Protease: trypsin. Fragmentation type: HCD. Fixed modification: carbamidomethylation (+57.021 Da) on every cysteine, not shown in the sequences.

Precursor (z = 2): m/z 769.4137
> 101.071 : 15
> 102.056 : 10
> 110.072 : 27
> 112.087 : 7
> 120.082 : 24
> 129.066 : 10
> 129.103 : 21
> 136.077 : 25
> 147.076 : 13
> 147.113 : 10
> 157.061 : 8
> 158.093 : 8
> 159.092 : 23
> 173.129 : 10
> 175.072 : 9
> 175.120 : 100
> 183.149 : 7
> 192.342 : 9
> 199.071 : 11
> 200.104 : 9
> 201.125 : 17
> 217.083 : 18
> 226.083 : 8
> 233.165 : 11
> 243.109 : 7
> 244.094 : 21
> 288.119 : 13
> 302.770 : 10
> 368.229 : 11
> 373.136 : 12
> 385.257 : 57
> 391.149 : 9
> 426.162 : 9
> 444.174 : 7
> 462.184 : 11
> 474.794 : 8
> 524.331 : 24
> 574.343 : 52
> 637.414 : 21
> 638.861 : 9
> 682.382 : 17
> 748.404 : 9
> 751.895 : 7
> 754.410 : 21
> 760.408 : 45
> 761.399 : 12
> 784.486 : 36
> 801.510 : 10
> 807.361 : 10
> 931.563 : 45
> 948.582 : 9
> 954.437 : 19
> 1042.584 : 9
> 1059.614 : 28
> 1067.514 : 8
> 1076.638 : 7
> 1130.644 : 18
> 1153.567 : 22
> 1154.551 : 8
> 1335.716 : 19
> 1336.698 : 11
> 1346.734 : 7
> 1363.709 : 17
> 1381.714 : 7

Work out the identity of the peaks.
y1 +R 175.120
y3 +PL 385.257
y6 +FLR 801.510
y7 +F 948.582
y7²⁺ 474.794
y8 +Q 1076.638
y9²⁺ +A 574.343
y10²⁺ +E 638.861
y11²⁺ +S 682.382
b2 +SS 175.072
b4 +SE 391.149
b5 +A 462.184
b10 1153.567
b12 +PL 1363.709
y1-NH3 158.093
y3-NH3 368.229
y4-NH3 524.331
y5-NH3 637.414
y6-NH3 784.486
y7-NH3 931.563
y8-NH3 1059.614
y9-NH3 1130.644
y11-NH3 1346.734
b2-H2O 157.061
b3-H2O 244.094
b4-H2O 373.136
b5-H2O 444.174
a2 147.076
a12 1335.716
precursor-H2O²⁺ 760.408
int. SE-H2O 199.071
int. AQ 200.104
int. SE 217.083
int. SEA 288.119
imm(Q) 101.071
imm(E) 102.056
imm(R-NH3) 112.087
imm(F) 120.082

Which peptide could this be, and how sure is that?
SSSEAQFFLRPLR
Posterior probability: 99%